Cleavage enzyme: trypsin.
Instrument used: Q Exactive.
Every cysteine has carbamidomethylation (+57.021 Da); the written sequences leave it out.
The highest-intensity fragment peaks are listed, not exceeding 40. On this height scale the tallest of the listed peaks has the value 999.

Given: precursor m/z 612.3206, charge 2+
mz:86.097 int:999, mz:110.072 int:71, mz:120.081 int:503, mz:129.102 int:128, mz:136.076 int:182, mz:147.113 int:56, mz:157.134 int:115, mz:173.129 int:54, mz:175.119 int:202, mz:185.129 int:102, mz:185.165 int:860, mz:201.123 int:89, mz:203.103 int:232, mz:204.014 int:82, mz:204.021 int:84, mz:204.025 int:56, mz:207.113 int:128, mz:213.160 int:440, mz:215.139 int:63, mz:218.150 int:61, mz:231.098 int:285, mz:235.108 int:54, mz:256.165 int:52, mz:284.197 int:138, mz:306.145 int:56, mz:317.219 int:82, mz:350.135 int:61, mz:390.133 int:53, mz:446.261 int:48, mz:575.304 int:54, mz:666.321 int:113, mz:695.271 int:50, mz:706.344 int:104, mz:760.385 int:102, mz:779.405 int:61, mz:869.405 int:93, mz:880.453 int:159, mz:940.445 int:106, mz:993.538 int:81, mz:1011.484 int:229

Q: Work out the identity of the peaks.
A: 86.097 [imm. L/I] | 185.165 [a2] | 213.160 [b2] | 1011.484 [y9] | 136.076 [imm. Y] | 284.197 [b3] | 207.113 [int. AY-CO] | 129.102 [y1-H2O] | 157.134 [int. LA-CO] | 940.445 [y8] | 706.344 [y6] | 185.129 [int. LA] | 869.405 [y7] | 201.123 [y2-NH3] | 317.219 [y3] | 218.150 [y2] | 306.145 [int. AAY] | 147.113 [y1] | 235.108 [int. AY] | 575.304 [y5] | 390.133 [int. MEE] | 256.165 [int. LAA] | 446.261 [y4]

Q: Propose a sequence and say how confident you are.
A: VLAAYMEEVAK 0.99

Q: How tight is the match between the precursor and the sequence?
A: The calculated value is m/z 612.3207, and the resulting error is -0.1 ppm.

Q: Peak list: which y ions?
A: y1, y2, y3, y4, y5, y6, y7, y8 and y9.